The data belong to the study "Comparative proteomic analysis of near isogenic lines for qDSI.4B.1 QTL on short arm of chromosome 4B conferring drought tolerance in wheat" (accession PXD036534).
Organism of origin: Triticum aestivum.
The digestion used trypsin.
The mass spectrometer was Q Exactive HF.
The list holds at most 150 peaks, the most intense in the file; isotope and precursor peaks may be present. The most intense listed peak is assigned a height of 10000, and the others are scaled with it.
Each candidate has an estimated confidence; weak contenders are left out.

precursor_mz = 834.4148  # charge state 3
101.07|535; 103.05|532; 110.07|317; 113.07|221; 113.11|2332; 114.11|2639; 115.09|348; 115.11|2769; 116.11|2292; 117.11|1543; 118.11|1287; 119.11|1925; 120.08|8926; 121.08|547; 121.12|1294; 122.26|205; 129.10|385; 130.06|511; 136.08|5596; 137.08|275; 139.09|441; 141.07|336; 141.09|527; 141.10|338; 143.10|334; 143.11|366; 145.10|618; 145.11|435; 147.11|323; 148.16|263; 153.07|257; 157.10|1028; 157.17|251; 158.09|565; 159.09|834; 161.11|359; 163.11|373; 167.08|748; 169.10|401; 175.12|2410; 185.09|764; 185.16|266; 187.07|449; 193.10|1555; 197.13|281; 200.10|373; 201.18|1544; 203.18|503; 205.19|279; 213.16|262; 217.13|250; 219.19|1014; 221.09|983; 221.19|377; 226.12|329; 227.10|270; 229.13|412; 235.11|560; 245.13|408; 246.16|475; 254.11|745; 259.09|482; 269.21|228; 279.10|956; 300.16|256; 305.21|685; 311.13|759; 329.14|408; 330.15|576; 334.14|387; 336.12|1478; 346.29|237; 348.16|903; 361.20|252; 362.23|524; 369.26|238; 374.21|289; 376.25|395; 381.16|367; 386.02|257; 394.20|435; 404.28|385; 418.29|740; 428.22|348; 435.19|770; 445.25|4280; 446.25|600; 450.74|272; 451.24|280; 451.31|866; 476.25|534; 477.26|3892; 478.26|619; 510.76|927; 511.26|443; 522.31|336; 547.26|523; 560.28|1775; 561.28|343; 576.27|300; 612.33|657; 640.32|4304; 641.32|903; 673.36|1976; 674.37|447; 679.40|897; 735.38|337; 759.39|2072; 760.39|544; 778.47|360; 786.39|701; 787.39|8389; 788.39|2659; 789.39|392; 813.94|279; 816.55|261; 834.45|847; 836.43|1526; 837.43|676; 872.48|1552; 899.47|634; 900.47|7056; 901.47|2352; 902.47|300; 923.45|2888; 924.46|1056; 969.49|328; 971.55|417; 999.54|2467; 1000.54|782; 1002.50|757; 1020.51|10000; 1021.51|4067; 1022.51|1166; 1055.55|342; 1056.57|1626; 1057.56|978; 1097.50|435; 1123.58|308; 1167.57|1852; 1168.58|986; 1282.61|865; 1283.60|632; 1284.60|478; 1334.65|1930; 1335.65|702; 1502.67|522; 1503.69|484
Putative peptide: (+304.21)-GDYFLVGYDFPSYIDAQAR
Chance of being right: 0.99
Competing matches: none close
Modified residues: an iTRAQ 8-plex tag on the N-terminus
Molecular formula: C110[13C]7H165N26[15N]O34
Error: +0.3 ppm
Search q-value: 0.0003
Residues the ladder does not order: none
Peak labels: y(1) (175.12), y(2) (246.16), y(3) (374.21), y(4) (445.25), y(5) (560.28), y(6) (673.36), y(7) (836.43), y(8) (923.45), y(9) (1020.51), y(9)(2+) (510.76), y(10) (1167.57), y(11) (1282.61), b(1) (362.23), b(2) (477.26), b(3) (640.32), b(4) (787.39), b(5) (900.47), b(6) (999.54), b(7) (1056.57), b(9) (1334.65), y(1)-17 (158.09), y(2)-17 (229.13), y(4)-17 (428.22), y(9)-18 (1002.50), a(3) (612.33), a(4) (759.39), a(5) (872.48), internal VG-28 (129.10), internal VG (157.10), internal PS-18 (167.08), internal PS (185.09), internal LV-28 (185.16), internal DA (187.07), internal GY-28 (193.10), internal AQ (200.10), internal LV (213.16), internal FP-28 (217.13), internal GY (221.09), internal FP (245.13), internal DY (279.10), internal IDA (300.16), internal PSY-18 (330.15), internal GYD (336.12), internal PSY (348.16), internal VGYD (435.19), internal PSYID (576.27), Q immonium (101.07), Y immonium (136.08), whole tag (305.21), reporter ion (113.11), reporter ion (114.11), reporter ion (115.11), reporter ion (116.11), reporter ion (117.11), reporter ion (118.11), reporter ion (119.11), reporter ion (121.12), Y immonium+i (137.08), y(4)+i (446.25), b(2)+i (478.26), y(9)(2+)+i (511.26), y(5)+i (561.28), b(3)+i (641.32), y(6)+i (674.37), a(4)+i (760.39), b(4)+i (788.39), y(7)+i (837.43), b(5)+i (901.47), b(5)+2i (902.47), y(8)+i (924.46), b(6)+i (1000.54), y(9)+i (1021.51), y(9)+2i (1022.51), b(7)+i (1057.56), y(10)+i (1168.58), y(11)+i (1283.60), y(11)+2i (1284.60), b(9)+i (1335.65)